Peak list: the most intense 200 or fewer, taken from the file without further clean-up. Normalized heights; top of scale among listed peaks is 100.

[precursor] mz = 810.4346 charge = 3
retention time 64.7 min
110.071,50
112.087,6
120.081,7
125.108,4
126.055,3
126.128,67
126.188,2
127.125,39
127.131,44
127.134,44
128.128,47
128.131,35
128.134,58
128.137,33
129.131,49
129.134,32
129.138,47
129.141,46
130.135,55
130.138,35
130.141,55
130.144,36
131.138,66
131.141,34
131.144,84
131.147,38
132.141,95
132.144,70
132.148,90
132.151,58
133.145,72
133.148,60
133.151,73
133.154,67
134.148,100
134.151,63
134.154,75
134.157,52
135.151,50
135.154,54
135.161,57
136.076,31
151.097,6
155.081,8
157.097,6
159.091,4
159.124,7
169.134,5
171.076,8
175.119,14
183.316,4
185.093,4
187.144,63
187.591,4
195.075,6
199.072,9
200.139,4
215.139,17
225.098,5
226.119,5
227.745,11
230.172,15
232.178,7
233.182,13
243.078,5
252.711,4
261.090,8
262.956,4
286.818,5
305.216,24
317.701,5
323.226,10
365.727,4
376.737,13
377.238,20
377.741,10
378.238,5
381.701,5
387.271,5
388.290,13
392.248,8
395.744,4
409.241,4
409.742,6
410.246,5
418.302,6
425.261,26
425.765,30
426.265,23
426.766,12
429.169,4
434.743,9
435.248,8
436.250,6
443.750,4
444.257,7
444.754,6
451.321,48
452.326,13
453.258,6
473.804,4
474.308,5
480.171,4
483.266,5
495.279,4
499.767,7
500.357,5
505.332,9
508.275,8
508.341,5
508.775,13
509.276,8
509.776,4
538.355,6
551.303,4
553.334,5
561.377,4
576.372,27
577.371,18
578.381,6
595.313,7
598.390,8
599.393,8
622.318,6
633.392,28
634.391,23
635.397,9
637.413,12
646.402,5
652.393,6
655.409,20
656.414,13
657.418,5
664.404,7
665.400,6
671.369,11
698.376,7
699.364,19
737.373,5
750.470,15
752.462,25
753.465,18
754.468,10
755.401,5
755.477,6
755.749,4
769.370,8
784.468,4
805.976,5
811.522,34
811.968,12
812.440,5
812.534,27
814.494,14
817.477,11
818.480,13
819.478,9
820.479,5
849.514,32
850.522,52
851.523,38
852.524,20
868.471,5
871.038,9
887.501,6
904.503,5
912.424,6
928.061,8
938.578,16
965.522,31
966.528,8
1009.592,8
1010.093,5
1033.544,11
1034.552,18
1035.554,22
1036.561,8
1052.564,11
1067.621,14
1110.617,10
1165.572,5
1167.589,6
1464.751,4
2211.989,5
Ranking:
  [TMTpro]-SLAGPSSEMETSVPPGFK[TMTpro] - 99%
Chemical formula: C95[13C]14H175N21[15N]4O34S; Calculated mass: 2428.2805 Da; Mass error: +0.6 ppm; Share of listed intensity explained: 66%; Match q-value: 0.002; Observed mass: 2428.282 Da; Peptide ends: one end was not made by the enzyme; Stretches of unproven order: P5-S6, M9-V13
Interpreted peaks:
451.321	y1 +K[TMTpro]
598.390	y2 +F
655.409	y3 +G
752.462	y4 +P
376.737	y4++
849.514	y5 +P
425.261	y5++
392.248	b1 +[TMTpro]-S
505.332	b2 +L
576.372	b3 +A
633.392	b4 +G
817.477	b6 +PS
904.503	b7 +S
1033.544	b8 +E
226.119	int(AGP)
120.081	Imm-F
305.216	whole tag
126.128	reporter ion
127.125	reporter ion
127.131	reporter ion
127.134	reporter ion
128.128	reporter ion
128.131	reporter ion
128.134	reporter ion
128.137	reporter ion
129.131	reporter ion
129.134	reporter ion
129.138	reporter ion
129.141	reporter ion
130.135	reporter ion
130.138	reporter ion
130.141	reporter ion
130.144	reporter ion
131.138	reporter ion
131.141	reporter ion
131.144	reporter ion
131.147	reporter ion
132.141	reporter ion
132.144	reporter ion
132.148	reporter ion
132.151	reporter ion
133.145	reporter ion
133.148	reporter ion
133.151	reporter ion
133.154	reporter ion
134.148	reporter ion
134.151	reporter ion
134.154	reporter ion
134.157	reporter ion
135.151	reporter ion
135.154	reporter ion
135.161	reporter ion
452.326	y1 M+1
577.371	b3 M+1
634.391	b4 M+1
635.397	b4 M+2
656.414	y3 M+1
657.418	y3 M+2
753.465	y4 M+1
754.468	y4 M+2
755.477	y4 M+3

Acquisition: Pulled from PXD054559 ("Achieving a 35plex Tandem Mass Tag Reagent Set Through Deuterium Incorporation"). Organism: Homo sapiens. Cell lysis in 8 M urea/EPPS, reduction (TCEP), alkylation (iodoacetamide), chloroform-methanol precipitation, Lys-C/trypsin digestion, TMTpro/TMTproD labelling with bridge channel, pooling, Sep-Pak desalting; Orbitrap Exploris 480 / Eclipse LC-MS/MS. Conditions of this sample: material: cells. Enzyme used for proteolysis: trypsin. How were the ions fragmented? By HCD.